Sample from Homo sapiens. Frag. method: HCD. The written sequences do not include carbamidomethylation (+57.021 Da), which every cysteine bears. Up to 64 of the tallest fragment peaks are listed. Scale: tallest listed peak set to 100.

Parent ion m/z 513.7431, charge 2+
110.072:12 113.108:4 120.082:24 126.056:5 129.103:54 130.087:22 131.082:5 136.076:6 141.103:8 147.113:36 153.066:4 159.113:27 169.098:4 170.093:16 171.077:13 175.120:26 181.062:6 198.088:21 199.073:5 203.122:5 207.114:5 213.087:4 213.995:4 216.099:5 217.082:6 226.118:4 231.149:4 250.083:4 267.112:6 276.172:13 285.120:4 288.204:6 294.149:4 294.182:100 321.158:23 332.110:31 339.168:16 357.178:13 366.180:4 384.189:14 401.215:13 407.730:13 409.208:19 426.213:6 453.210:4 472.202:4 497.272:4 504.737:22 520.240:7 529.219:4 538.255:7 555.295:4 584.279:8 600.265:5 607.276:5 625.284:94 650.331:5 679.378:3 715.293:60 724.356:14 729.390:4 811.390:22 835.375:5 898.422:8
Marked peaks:
mz,ion
147.113,y1 +K
294.182,y2 +F
409.208,y3 +D
538.255,y4 +E
625.284,y5 +S
724.356,y6 +V
811.390,y7 +S
898.422,y8 +S
216.099,b2 +QS
129.103,y1-18
130.087,y1-17
276.172,y2-18
520.240,y4-18
607.276,y5-18
198.088,b2-18
199.073,b2-17
285.120,b3-18
384.189,b4-18
472.202,b5-17
600.265,b6-18
715.293,b7-18
504.737,p-18^2
217.082,SE internal
332.110,SED internal
120.082,imm F
Top hit: QSSVSEDFK
Est. probability: 99%
PTMs: none
Chemical formula: C43H67N11O18
Calculated mass: 1025.4666 Da
Precursor mass error: +5.0 ppm
Matched intensity: 66%
Backbone bonds with an ion: 8 of 8
From protein: Neuropilin-1 (NRP1, O14786)
Protein positions: 266-274